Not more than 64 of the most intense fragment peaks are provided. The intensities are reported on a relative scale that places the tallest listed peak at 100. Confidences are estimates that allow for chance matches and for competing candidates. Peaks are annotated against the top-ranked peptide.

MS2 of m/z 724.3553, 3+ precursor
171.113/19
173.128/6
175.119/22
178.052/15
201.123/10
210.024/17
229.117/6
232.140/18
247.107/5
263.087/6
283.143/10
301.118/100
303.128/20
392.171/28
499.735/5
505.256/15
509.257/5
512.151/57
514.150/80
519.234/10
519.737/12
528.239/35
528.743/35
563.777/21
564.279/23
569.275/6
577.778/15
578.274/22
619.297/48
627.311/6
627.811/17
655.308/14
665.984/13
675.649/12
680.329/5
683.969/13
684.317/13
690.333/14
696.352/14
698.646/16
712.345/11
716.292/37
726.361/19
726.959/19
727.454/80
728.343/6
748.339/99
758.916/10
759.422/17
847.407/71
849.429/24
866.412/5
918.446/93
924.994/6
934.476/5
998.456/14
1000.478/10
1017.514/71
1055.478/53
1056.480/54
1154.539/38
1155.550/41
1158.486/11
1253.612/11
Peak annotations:
748.34,y6+
918.45,y8+
1017.51,y9+
847.41,y7+
1056.48,b11+ 13C
1055.48,b11+
619.30,y5+
1155.55,b12+ 13C
1154.54,b12+
528.74,b11++ 13C
528.24,b11++
392.17,y3+
175.12,y1+
171.11,int. VA
232.14,y2+
505.26,y4+
577.78,b12++
998.46,b10+
655.31,b6+
519.74,b11-H2O++ 13C
1253.61,b13+
201.12,int. VE-CO
1000.48,y9-NH3+
519.23,b11-H2O++
627.31,b13++
229.12,int. VE
263.09,b2+
499.74,b10++
509.26,y9++
Possible peptides:
1. MMLAHAASGQGVVAVENIC[+57.0215]GR, probability 0.99
Modified residues: carbamidomethylation on C19
Chemical formula: C89H151N29O28S3
Calculated mass: 2170.0445 Da
Precursor mass error: -0.2 ppm
Intensity explained: 53%
Backbone bonds with an ion: 13 of 20
Protein match: Dihydrolipoyl dehydrogenase (lpdA, P72740)
Observed mass: 2170.044 Da
Order taken from the database: L3-A6, A7-Q10

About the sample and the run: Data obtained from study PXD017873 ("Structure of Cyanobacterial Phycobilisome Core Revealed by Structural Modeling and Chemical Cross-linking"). Sample: Synechocystis sp. PCC 6803 substr. GT-S. Proteolysis was carried out with trypsin. Instrument = Q Exactive HF.